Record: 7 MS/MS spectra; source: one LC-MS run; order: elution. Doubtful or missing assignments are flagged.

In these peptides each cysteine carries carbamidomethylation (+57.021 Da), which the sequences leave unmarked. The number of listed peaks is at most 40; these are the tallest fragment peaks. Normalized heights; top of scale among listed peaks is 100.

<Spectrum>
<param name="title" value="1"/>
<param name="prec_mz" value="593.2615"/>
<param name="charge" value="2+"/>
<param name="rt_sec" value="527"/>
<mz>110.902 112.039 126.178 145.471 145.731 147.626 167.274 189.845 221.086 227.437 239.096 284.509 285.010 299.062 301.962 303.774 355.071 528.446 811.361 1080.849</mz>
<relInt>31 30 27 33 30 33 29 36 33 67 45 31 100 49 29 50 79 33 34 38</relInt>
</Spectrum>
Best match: unknown

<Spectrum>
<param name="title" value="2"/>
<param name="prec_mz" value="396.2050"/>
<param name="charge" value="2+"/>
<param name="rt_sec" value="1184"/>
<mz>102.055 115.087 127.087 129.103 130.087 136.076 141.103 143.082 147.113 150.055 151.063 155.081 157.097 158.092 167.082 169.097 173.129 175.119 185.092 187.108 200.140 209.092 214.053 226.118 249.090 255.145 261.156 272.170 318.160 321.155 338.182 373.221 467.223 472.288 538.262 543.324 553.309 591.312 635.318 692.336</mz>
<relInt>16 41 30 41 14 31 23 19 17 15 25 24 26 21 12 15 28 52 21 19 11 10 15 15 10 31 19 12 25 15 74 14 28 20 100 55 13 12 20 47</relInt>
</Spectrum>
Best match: VGPAEYR, 95%
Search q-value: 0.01
What each peak is:
| m/z | ion |
|---|---|
| 538.262 | y4 |
| 338.182 | y2 |
| 175.119 | y1 |
| 692.336 | y6 |
| 129.103 | a2 |
| 136.076 | imm Y |
| 127.087 | int. GP-CO |
| 467.223 | y3 |
| 157.097 | b2 |
| 318.160 | y5²⁺ |
| 155.081 | int. GP |
| 141.103 | int. PA-CO |
| 158.092 | y1-NH3 |
| 635.318 | y5 |
| 102.055 | imm E |
| 321.155 | y2-NH3 |
| 169.097 | int. PA |
| 226.118 | int. GPA |

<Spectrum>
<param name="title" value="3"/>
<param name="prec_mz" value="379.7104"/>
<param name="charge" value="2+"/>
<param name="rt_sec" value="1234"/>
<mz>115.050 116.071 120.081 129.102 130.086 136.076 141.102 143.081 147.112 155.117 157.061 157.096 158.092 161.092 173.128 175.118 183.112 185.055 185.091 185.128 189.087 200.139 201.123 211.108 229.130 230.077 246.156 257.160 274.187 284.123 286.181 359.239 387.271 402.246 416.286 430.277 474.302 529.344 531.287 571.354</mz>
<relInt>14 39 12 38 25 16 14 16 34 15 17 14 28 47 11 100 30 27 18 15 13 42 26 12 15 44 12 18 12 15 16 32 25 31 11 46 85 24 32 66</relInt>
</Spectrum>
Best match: NLEAGVR, 80%
What each peak is:
| m/z | ion |
|---|---|
| 175.118 | y1 |
| 200.139 | a2 |
| 531.287 | y5 |
| 402.246 | y4 |
| 158.092 | y1-NH3 |
| 257.160 | y2-NH3 |
| 211.108 | b2-NH3 |
| 274.187 | y2 |

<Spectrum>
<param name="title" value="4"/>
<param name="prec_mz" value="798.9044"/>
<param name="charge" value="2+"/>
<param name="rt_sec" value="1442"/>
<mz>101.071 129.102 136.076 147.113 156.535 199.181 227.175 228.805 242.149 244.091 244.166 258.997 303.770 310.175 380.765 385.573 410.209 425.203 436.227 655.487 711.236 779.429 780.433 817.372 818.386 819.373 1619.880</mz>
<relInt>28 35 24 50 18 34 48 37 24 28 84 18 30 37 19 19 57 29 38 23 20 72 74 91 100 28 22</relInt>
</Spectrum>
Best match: none found

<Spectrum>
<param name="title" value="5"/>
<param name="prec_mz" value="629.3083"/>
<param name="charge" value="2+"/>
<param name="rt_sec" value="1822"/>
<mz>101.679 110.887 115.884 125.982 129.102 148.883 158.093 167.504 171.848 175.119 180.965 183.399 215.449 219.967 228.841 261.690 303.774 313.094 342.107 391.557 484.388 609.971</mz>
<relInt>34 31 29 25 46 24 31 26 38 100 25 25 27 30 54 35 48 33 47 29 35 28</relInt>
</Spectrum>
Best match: unassigned

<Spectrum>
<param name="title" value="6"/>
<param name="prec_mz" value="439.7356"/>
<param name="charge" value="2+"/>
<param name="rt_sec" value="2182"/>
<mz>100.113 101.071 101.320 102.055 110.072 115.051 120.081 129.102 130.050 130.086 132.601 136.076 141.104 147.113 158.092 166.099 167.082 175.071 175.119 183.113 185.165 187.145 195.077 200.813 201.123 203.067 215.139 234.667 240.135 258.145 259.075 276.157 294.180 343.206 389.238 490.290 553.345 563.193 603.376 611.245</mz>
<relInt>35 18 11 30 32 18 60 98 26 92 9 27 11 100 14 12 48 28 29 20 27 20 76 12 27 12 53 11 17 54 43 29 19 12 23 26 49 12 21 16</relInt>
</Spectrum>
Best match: none found

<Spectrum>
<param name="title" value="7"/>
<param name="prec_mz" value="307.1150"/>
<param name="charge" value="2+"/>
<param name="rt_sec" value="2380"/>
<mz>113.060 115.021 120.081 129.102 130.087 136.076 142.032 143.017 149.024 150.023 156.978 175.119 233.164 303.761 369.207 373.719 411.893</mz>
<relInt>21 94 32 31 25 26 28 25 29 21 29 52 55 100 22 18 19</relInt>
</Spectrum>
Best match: no reliable match

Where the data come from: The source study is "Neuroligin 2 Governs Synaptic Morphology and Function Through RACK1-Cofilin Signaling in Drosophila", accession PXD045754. The sample was prepared from Drosophila melanogaster. Sample details: extract: affinity pull-down. Protease used: trypsin. Spectra from Q Exactive, fragmentation method HCD.